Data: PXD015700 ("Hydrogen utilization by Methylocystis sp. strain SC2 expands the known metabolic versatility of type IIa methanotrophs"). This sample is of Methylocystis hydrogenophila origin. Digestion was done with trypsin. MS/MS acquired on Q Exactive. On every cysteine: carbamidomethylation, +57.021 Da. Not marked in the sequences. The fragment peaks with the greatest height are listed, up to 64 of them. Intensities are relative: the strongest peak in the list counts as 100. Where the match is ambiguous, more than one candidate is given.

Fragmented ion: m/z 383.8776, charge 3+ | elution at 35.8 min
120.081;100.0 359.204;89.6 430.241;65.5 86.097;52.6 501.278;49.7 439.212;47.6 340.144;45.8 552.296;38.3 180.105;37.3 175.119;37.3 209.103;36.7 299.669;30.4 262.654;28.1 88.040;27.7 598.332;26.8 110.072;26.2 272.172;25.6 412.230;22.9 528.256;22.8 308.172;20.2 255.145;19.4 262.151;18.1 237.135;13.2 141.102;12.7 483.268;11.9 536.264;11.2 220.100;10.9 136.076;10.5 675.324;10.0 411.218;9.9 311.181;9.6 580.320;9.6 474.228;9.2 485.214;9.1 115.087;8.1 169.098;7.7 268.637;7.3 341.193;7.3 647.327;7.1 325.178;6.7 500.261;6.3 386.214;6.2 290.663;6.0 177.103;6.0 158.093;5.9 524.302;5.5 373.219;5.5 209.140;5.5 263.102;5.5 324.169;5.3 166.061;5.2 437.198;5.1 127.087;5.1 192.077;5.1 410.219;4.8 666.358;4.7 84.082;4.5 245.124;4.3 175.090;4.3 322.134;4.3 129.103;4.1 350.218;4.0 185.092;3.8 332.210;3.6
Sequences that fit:
1. AMHVIPAGTPR: very likely, 95%
Mods: none; Molecular formula: C50H84N16O13S; Calculated mass: 1148.6124 Da; Mass error: -1.3 ppm; Intensity explained: 52%; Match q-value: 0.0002; Source protein: UDP-N-acetylglucosamine--N-acetylmuramyl-(pentapeptide) pyrophosphoryl-undecaprenol N-acetylglucosamine transferase (murG, A0ABX6EK36); Protein positions: 53-63; Neutral mass: 1148.611 Da
Fragment ions: 175.119 y1+; 272.172 y2+; 373.219 y3+; 430.241 y4+; 501.278 y5+; 598.332 y6+; 299.669 y6++; 340.144 b3+; 439.212 b4+; 552.296 b5+; 325.178 b6++; 158.093 y1-NH3+; 255.145 y2-NH3+; 412.230 y4-H2O+; 483.268 y5-H2O+; 580.320 y6-H2O+; 290.663 y6-H2O++; 322.134 b3-H2O+; 175.090 a2+; 411.218 a4+; 524.302 a5+; 141.102 internal PA-CO; 169.098 internal PA; 209.140 internal HV-CO; 237.135 internal HV; 350.218 internal HVI; 86.097 immonium L/I; 110.072 immonium H